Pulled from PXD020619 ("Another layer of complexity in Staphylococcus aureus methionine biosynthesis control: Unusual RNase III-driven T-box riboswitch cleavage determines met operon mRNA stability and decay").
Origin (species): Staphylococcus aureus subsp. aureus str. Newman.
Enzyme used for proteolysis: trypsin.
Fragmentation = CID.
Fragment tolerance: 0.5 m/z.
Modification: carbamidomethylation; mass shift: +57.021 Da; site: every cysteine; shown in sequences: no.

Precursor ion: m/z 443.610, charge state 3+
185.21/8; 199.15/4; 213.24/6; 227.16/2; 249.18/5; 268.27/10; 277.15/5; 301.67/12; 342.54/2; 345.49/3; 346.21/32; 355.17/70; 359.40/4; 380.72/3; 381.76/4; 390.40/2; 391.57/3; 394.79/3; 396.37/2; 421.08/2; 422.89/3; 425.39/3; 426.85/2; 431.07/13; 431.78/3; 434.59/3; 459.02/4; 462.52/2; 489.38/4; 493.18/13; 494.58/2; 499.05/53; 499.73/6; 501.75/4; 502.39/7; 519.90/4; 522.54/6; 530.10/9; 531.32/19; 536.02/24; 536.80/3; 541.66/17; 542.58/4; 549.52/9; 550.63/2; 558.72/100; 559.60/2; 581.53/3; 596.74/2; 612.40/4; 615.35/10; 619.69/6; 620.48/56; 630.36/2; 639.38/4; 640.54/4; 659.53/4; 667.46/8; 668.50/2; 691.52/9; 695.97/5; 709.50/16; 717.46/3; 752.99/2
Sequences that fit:
  K[Label:13C(6)15N(2)]VLISAPATGDLK[Label:13C(6)15N(2)] (prob. 0.95)
Calculated monoisotopic mass: 1327.8046 Da; Matched intensity: 30%; Cleavages seen: 5 of 12; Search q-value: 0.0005; Neutral mass: 1327.808 Da; Order taken from the database: K1-I4, A8-D11, L12-K13
Fragment ions: 268.27 y2; 355.17 y7++; 462.52 b4; 531.32 b11++; 549.52 b5; 550.63 b5 isotope; 612.40 y6; 620.48 b6; 709.50 y7; 717.46 b7